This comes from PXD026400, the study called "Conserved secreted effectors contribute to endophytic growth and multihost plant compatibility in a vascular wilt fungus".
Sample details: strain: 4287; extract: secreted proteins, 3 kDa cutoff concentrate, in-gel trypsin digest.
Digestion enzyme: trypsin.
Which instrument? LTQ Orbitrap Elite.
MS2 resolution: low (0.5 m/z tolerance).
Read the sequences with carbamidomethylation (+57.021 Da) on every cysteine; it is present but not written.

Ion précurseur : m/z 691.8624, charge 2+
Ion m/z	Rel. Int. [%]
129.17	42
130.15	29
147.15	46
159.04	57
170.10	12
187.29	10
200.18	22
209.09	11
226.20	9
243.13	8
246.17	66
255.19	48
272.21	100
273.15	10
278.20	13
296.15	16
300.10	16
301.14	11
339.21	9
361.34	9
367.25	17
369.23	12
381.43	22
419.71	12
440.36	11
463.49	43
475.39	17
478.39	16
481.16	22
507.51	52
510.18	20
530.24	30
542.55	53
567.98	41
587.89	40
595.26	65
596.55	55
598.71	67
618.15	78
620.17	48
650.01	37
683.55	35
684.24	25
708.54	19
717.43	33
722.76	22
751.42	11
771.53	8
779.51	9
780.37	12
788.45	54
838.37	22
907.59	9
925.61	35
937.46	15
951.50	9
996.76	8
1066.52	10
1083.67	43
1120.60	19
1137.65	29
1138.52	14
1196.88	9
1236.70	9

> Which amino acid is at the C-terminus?
Lysine [K].

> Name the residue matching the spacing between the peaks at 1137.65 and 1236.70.
The peaks are 99.05 apart, matching valine (V) with residue mass 99.07.

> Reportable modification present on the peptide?
The answer is no.

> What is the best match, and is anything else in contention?
1. WLSAHANKNDVK | 99%

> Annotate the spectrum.
- 129.17: y(1)-H2O
- 147.15: y(1)
- 246.17: y(2)
- 272.21: a(2)
- 300.10: b(2)
- 361.34: y(3)
- 369.23: b(3)-H2O
- 440.36: b(4)-H2O
- 463.49: y(8)^2
- 475.39: y(4)
- 542.55: y(10)^2
- 595.26: b(5)
- 598.71: y(11)^2
- 717.43: y(6)
- 771.53: y(7)-NH3
- 780.37: b(7)
- 788.45: y(7)
- 907.59: y(8)-H2O
- 925.61: y(8)
- 996.76: y(9)
- 1066.52: y(10)-NH3
- 1083.67: y(10)
- 1120.60: b(10)-NH3
- 1137.65: b(10)
- 1138.52: b(10) iso1
- 1196.88: y(11)
- 1236.70: b(11)